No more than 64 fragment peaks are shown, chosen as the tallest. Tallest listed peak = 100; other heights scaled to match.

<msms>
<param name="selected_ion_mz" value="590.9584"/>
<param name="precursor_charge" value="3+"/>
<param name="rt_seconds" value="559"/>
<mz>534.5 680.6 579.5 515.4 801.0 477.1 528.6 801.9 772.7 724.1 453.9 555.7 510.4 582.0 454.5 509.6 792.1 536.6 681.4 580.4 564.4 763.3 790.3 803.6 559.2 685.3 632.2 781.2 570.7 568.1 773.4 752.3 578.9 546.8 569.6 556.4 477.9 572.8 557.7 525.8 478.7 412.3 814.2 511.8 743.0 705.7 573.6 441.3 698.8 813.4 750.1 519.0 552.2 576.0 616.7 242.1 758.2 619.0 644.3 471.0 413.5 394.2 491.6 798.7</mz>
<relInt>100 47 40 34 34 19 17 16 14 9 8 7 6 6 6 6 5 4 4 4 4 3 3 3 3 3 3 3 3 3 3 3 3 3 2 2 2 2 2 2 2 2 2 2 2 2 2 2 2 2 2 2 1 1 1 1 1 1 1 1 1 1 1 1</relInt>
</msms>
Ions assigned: 510.4 is y10++ | 680.6 is y14++ | 724.1 is y15++ +S | 772.7 is y16++ +P | 515.4 is y16+++ | 801.0 is y17++ +G | 534.5 is y17+++ | 752.3 is b9 | 453.9 is b11++ +GP | 525.8 is b13++ +SG | 477.1 is y15-H2O+++ | 528.6 is y17-H2O+++ or y17-NH3+++
Best candidate: GLGPSPAGDGPSGSGKHHR
Conf.: firm
Competing matches: none found
Molecular formula: C73H115N27O25
Mass error: -1.3 ppm
Matched intensity: 61%
Cleavages seen: 7 of 18
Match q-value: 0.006
Order taken from the database: G1-L2, P6-D9, G10-P11, S12-G13, S14-R19

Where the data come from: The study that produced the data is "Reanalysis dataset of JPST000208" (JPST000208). Sample organism: Homo sapiens. Recorded for this sample: material: cultured cells; health: colorectal cancer; mixed cell lines: SW480 (non-metastatic) and SW620 (metastatic). The enzyme used for digestion was trypsin. Instrument used: LTQ Orbitrap Velos. Fragment m/z values are accurate only to about 0.5.